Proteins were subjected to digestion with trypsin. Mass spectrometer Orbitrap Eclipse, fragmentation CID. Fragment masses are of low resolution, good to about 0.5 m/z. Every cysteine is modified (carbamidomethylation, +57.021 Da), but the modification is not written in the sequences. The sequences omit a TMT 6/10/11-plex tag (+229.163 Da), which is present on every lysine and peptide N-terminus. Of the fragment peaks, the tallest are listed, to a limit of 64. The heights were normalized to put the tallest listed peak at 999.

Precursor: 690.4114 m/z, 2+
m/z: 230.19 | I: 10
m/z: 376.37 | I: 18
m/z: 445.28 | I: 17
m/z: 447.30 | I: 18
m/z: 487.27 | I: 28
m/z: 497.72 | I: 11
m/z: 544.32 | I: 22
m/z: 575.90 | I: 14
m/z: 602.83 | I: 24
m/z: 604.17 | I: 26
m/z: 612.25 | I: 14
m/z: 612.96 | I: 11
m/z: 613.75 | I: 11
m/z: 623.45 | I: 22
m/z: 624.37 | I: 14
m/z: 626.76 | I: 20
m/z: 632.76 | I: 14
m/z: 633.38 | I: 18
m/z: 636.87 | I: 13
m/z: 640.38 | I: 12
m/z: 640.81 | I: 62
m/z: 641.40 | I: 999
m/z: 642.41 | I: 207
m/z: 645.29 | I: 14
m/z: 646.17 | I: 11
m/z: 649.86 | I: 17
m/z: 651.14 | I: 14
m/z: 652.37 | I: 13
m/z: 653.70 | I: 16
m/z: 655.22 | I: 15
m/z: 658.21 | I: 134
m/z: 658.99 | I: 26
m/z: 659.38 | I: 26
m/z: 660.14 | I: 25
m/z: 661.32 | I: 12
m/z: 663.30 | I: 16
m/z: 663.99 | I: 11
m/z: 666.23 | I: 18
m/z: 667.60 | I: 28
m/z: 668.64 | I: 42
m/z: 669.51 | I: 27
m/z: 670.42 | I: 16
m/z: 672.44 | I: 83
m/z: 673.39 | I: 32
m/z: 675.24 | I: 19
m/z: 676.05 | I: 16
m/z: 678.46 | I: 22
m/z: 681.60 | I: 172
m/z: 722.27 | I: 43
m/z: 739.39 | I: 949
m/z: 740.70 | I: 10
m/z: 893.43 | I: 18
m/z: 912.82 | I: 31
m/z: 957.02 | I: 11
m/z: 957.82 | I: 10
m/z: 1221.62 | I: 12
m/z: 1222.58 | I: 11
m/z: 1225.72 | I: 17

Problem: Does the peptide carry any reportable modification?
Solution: None.

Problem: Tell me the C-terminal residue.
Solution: That is lysine (K).

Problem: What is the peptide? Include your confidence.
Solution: TRHDPPAK
Confidence in the match: secure

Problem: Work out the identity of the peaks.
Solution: b2 487.27 | y3 544.32 | y4-H2O 623.45 | y4 641.40 | y4 isotope 642.41 | parent-H2O++ 681.60 | b4-NH3 722.27 | b4 739.39

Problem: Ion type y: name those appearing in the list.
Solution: y3 and y4.

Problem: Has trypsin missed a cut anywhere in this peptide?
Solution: 1 found, after R2.